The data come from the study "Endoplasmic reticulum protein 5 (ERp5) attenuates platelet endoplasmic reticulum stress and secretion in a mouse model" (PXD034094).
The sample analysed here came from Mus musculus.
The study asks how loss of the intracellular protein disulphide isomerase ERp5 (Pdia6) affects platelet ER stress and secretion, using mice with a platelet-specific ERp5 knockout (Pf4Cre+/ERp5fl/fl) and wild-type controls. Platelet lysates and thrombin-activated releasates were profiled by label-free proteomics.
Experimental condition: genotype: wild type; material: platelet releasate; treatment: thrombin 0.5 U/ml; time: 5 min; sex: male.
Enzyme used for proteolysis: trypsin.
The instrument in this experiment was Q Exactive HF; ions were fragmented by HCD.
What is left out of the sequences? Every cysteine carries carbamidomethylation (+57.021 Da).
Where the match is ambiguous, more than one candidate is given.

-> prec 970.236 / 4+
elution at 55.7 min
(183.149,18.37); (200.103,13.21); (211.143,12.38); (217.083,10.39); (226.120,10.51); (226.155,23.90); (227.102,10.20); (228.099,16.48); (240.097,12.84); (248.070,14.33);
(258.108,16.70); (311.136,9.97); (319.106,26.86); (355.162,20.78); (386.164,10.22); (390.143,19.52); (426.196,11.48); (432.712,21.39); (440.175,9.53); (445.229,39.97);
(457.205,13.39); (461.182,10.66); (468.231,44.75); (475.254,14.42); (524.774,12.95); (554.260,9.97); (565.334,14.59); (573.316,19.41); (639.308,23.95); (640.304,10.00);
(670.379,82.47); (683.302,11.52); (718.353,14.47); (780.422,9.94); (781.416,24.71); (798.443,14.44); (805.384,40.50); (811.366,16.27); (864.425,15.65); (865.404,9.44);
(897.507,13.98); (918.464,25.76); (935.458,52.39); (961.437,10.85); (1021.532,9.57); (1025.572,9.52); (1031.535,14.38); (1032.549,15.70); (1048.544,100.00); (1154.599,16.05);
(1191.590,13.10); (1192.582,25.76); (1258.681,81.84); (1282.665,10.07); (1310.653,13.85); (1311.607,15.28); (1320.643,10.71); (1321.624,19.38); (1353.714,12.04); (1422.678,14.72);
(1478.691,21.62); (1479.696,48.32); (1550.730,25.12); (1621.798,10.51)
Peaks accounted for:
internal-LP-CO 183.149
internal-QA 200.103
internal-LP 211.143
y2-H2O 217.083
internal-QP 226.120
internal-PK 226.155
internal-PE 227.102
internal-EQ-H2O 240.097
internal-EQ 258.108
internal-PEQ 355.162
internal-PEQA 426.196
b8(2+) 432.712
y4 445.229
internal-EQAQ 457.205
b9(2+) 468.231
b10(2+) 524.774
internal-PEQAQ 554.260
internal-PKPLE 565.334
y5 573.316
b6 639.308
y6 670.379
internal-PEQAQE 683.302
b7-H2O 718.353
y7-H2O 780.422
y7-NH3 781.416
y7 798.443
b8 864.425
y8 897.507
b9 935.458
y9 1025.572
b10-NH3 1031.535
b10 1048.544
y10 1154.599
b12 1258.681
y11 1282.665
y23(2+) 1310.653
y12 1353.714
Possible sequences:
  (+26.02)-KGSPDQPQALPLPEQAQEQAQEQAQEQVQPKPLES 35%